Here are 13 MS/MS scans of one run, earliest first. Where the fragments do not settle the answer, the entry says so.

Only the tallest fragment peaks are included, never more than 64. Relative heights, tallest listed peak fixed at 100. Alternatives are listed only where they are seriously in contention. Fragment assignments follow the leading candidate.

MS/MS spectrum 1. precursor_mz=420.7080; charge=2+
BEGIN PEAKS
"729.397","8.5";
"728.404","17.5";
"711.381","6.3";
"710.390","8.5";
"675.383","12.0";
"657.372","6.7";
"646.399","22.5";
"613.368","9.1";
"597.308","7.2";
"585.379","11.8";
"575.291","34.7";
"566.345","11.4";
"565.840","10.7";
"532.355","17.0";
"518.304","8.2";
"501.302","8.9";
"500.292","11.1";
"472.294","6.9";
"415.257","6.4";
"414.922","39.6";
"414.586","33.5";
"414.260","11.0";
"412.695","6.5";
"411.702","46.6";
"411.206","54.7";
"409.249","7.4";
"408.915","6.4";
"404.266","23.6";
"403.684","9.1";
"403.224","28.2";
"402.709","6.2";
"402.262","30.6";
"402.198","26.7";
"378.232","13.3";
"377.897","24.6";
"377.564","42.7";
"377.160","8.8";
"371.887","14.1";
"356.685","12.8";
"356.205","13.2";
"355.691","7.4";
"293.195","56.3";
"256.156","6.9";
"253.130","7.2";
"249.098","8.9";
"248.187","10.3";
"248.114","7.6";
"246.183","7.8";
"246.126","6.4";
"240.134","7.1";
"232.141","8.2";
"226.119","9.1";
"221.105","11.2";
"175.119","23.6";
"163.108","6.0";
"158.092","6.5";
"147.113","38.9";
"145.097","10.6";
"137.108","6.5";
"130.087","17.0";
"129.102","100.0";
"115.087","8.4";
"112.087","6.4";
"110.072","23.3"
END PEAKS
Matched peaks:
mz,ion
147.113,y(1) +K
402.198,b(4)
129.102,y(1)-H2O
130.087,y(1)-NH3
411.702,parent-H2O++
Likeliest peptide: KTGDYEK [less likely, 25%]

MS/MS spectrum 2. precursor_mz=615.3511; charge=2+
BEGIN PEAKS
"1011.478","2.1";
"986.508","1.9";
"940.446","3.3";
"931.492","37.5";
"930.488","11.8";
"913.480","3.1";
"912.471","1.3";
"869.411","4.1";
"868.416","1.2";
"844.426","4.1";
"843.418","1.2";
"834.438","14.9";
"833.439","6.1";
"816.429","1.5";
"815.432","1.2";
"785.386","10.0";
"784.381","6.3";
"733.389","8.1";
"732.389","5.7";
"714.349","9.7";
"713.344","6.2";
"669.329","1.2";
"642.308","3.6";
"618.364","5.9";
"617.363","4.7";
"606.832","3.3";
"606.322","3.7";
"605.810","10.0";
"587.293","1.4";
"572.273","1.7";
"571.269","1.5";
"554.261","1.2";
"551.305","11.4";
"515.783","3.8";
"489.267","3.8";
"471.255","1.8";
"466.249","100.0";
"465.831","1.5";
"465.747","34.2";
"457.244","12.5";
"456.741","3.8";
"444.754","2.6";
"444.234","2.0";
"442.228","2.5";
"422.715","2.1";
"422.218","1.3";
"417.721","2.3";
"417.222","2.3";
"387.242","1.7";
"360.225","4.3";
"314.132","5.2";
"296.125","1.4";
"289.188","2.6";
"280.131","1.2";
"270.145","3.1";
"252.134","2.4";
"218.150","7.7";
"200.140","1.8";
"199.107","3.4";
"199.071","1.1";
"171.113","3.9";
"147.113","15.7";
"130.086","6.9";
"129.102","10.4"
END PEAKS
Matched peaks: nothing assigned
Likeliest peptide: unknown

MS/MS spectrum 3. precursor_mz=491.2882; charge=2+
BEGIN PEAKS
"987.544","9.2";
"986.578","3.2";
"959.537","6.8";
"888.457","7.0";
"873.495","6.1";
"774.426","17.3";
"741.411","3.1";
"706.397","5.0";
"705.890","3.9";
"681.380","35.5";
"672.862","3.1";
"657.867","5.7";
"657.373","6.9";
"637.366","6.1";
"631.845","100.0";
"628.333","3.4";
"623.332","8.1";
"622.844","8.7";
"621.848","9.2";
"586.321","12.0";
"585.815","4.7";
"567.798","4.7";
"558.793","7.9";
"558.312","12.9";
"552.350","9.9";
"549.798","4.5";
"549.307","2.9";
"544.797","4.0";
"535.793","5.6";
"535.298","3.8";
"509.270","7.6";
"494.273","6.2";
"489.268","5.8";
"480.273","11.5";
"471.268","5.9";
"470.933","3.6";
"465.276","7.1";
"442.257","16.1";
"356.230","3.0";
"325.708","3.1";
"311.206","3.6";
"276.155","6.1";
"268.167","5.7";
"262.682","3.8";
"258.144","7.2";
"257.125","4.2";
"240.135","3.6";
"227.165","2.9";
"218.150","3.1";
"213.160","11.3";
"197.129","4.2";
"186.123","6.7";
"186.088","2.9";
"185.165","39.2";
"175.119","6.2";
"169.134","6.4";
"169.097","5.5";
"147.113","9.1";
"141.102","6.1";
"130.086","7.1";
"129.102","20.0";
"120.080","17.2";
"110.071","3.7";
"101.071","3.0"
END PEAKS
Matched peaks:
mz,ion
147.113,y(1) +K
276.155,y(2) +E
628.333,y(6)
129.102,y(1)-H2O
130.086,y(1)-NH3
258.144,y(2)-H2O
Likeliest peptide: KKPSPAPEK [about even, 40%]
Probably co-isolated: VGKPVAPAAGQLVHKGSFAK, charge 4, m/z 491.29; its peaks: y(2) 218.150, y(5) 509.270, b(6) 552.350, y(6) 637.366, y(7) 774.426, y(8) 873.495, y(9) 986.578

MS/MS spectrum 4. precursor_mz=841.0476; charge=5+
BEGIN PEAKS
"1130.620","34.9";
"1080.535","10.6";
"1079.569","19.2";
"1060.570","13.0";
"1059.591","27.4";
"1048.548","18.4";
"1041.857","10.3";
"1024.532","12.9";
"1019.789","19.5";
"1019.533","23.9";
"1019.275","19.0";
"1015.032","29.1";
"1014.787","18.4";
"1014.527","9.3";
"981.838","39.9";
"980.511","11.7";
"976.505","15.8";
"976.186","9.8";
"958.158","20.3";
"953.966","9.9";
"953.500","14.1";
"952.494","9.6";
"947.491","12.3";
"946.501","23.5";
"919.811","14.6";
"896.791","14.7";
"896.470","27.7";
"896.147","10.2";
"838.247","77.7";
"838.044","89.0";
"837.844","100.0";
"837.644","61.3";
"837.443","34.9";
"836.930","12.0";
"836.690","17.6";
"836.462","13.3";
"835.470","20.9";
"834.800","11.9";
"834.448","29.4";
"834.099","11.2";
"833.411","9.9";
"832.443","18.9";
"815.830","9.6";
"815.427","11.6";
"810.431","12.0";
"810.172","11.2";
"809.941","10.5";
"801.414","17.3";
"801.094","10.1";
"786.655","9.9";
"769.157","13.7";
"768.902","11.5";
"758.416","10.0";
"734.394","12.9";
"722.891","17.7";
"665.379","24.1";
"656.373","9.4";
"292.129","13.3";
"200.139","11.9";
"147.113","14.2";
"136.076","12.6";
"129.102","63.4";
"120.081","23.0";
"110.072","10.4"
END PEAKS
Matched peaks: nothing assigned
Likeliest peptide: unknown

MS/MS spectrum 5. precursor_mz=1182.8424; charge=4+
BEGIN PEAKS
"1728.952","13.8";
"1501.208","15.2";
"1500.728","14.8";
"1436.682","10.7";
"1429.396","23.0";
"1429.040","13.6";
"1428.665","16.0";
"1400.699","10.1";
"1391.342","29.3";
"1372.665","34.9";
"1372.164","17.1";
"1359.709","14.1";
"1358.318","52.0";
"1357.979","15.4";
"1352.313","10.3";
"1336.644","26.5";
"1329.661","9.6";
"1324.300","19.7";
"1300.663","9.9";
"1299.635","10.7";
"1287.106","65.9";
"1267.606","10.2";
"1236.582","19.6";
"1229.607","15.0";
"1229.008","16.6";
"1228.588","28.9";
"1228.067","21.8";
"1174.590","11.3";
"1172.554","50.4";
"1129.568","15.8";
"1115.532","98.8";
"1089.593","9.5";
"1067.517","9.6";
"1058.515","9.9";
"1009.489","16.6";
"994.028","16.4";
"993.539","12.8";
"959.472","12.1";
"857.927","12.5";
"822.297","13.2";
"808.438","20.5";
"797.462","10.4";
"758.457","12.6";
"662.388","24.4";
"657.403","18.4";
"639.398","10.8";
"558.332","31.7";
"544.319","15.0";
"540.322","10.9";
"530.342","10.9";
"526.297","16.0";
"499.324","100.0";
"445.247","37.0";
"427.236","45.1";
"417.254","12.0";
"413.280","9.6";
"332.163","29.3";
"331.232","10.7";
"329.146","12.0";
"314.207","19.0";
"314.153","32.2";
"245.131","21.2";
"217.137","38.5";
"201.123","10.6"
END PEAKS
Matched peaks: nothing assigned
Likeliest peptide: no confident match

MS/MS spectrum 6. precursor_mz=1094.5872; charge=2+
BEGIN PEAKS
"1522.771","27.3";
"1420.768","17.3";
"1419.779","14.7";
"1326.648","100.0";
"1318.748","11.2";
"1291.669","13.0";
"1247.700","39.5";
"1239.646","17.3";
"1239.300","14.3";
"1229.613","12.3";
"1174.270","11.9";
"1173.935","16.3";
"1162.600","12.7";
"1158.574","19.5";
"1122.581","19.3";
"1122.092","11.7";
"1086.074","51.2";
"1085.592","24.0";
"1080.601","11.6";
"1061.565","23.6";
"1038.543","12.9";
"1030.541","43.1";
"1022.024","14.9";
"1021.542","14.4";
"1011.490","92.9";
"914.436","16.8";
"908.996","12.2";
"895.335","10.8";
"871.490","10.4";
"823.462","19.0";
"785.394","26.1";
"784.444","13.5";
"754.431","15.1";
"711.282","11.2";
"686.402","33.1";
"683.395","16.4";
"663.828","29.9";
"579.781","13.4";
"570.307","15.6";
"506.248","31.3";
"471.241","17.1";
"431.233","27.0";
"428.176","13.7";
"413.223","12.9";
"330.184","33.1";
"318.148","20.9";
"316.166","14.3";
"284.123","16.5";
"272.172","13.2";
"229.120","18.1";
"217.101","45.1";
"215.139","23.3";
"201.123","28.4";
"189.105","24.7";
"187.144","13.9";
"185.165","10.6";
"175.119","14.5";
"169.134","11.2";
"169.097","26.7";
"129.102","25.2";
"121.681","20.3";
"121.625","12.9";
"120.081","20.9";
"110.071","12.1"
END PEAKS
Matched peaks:
mz,ion
175.119,y(1) +R
272.172,y(2) +P
316.166,b(3) +CVL
784.444,b(8)
1162.600,b(12)
823.462,b(9)-H2O
1085.592,parent-H2O++
1086.074,parent-NH3++
120.081,immonium F
Likeliest peptide: CVLIIGNAGFSSLGRAEEVPR [about even, 50%]

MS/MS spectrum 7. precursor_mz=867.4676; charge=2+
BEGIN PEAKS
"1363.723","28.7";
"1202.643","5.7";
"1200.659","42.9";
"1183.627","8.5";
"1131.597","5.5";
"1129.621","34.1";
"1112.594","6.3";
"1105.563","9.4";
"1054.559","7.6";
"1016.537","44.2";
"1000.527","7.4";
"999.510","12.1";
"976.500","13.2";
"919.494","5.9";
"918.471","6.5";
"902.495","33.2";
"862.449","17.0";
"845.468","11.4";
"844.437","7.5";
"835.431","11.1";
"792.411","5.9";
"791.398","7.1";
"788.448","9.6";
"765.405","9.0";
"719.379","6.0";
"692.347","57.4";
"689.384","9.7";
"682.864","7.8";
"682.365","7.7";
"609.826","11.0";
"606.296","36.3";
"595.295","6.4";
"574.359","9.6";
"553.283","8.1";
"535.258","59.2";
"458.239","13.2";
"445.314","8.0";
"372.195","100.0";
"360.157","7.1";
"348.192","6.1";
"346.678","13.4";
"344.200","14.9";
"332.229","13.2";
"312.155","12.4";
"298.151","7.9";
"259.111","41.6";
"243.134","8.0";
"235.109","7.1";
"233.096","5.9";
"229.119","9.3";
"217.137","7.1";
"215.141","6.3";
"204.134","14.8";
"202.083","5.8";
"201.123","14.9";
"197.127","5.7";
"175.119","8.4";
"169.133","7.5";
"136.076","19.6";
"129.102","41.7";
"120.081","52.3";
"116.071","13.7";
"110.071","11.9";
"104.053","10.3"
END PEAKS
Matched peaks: nothing assigned
Likeliest peptide: no peptide assigned

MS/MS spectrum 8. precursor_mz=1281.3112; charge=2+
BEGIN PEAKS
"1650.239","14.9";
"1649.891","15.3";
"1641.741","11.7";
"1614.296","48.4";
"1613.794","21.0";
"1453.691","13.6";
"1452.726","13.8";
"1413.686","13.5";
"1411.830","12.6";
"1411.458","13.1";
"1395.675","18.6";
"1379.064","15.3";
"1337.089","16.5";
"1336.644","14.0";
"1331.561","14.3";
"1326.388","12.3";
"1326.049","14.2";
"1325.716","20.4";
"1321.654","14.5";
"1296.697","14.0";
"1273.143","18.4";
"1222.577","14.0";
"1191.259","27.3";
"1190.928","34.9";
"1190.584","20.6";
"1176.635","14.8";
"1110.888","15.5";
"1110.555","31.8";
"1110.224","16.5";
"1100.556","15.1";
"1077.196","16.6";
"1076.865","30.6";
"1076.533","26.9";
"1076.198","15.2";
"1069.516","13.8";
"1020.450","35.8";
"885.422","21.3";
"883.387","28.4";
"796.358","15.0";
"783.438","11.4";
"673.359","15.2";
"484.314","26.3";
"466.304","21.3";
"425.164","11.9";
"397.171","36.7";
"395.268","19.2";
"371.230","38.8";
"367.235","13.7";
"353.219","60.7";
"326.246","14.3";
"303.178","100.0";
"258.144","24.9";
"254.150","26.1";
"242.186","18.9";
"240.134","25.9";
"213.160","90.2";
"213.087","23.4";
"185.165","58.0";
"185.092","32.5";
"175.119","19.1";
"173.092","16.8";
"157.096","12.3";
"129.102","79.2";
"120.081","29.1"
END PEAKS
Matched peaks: nothing assigned
Likeliest peptide: unidentified

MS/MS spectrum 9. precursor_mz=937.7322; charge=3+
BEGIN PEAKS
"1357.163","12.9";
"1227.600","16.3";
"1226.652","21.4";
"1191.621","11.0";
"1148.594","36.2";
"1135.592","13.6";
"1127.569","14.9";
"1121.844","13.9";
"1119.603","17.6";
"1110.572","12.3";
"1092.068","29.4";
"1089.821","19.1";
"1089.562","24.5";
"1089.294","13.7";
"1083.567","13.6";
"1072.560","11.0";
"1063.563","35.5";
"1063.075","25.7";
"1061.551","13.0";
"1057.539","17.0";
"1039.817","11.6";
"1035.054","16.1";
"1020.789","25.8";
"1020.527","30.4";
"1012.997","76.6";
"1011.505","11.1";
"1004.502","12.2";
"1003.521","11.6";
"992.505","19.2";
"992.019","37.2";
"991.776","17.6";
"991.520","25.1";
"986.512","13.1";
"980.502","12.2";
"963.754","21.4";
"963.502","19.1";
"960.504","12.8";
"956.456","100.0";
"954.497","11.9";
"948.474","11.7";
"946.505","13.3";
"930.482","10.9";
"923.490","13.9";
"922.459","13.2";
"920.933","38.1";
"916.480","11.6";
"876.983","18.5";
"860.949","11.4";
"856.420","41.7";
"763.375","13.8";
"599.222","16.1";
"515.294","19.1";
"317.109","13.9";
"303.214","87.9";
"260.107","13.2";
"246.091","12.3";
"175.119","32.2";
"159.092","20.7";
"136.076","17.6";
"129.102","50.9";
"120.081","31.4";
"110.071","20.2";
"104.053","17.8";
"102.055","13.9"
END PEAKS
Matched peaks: nothing assigned
Likeliest peptide: unidentified

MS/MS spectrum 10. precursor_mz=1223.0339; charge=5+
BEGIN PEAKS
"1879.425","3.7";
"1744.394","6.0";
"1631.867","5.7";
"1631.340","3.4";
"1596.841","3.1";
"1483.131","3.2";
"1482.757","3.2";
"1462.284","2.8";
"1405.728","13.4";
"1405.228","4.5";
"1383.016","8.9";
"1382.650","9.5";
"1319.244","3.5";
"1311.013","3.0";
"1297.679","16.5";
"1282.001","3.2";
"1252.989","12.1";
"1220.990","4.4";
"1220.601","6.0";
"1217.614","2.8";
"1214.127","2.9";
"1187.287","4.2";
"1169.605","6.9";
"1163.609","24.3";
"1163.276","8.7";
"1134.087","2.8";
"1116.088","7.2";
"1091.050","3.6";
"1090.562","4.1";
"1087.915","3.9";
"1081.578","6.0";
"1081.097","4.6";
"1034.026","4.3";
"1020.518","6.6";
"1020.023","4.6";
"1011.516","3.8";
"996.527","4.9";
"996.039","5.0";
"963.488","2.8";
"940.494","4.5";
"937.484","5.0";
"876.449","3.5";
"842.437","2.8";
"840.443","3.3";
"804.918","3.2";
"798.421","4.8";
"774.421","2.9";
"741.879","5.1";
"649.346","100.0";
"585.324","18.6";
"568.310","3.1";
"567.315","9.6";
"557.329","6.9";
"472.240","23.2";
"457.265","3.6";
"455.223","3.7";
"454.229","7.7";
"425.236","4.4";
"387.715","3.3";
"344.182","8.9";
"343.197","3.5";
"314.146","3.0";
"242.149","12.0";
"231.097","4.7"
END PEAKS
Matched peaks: nothing assigned
Likeliest peptide: no peptide assigned

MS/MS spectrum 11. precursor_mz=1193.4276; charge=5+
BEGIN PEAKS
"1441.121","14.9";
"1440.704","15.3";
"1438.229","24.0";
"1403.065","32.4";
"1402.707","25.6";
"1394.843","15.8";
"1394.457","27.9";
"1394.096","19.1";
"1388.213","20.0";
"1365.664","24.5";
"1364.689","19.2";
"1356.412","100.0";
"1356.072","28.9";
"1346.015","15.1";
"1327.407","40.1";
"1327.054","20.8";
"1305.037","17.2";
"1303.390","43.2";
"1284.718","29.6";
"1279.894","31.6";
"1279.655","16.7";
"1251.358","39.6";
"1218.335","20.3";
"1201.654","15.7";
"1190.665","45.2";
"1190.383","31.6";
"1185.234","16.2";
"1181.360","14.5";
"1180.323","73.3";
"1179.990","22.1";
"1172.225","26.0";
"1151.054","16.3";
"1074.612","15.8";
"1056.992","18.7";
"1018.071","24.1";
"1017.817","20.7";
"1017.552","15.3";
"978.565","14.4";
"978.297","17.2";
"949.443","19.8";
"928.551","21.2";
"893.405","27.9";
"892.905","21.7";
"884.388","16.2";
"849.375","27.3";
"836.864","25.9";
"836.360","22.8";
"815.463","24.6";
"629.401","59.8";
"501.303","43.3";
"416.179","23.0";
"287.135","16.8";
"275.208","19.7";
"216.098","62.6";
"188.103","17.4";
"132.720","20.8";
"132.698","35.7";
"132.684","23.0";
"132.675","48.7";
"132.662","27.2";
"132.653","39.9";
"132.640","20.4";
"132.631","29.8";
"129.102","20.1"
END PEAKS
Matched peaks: nothing assigned
Likeliest peptide: not identified

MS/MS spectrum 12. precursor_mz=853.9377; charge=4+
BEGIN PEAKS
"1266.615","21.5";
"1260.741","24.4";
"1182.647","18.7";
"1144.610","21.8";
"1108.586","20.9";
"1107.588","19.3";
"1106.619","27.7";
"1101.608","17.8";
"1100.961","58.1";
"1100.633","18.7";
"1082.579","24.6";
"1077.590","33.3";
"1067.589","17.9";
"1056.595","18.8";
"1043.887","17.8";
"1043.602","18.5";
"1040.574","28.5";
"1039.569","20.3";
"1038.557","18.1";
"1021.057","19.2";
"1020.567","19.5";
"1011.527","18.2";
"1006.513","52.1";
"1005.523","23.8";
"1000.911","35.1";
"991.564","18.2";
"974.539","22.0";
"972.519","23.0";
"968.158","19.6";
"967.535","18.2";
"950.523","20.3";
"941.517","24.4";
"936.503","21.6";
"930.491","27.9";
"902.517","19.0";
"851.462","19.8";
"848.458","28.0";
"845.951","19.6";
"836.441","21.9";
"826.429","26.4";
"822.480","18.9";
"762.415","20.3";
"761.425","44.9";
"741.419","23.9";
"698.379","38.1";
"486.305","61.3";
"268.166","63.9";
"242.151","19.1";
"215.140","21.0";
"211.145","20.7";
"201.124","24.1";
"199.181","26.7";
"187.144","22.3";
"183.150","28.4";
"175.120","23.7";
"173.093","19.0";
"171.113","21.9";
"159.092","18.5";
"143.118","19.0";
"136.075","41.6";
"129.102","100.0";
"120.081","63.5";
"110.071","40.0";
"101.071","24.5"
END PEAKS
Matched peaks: nothing assigned
Likeliest peptide: none found

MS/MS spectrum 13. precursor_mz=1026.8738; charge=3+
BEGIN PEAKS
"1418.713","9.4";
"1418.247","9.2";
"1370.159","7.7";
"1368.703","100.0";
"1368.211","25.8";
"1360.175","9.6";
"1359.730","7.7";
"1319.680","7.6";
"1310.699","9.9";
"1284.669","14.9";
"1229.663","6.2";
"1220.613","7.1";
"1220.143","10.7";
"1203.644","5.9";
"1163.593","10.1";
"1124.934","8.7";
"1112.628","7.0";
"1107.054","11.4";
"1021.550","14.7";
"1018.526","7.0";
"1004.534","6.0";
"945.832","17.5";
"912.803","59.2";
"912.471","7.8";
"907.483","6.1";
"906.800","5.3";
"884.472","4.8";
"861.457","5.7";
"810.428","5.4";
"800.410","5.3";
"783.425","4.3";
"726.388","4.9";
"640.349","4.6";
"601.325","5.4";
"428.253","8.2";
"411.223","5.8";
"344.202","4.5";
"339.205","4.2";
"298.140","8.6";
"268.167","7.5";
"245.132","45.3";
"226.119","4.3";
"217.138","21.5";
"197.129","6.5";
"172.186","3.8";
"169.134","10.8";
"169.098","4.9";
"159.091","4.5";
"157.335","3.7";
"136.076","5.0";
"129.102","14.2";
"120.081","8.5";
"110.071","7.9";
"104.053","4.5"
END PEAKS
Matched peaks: nothing assigned
Likeliest peptide: unknown

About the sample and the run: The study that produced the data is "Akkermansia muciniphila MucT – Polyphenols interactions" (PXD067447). Biological source: Akkermansia muciniphila ATCC BAA-835. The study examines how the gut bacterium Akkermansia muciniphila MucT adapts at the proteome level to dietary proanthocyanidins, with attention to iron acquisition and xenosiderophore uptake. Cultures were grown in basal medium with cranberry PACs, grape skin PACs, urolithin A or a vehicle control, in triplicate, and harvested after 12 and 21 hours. Conditions of this sample: strain: MucT (ATCC BAA-835); material: cells; medium: basal medium; treatment: vehicle control; time: 21 h. The proteins underwent trypsin digestion. The instrument in this experiment was Orbitrap Exploris 480; ions were fragmented by HCD.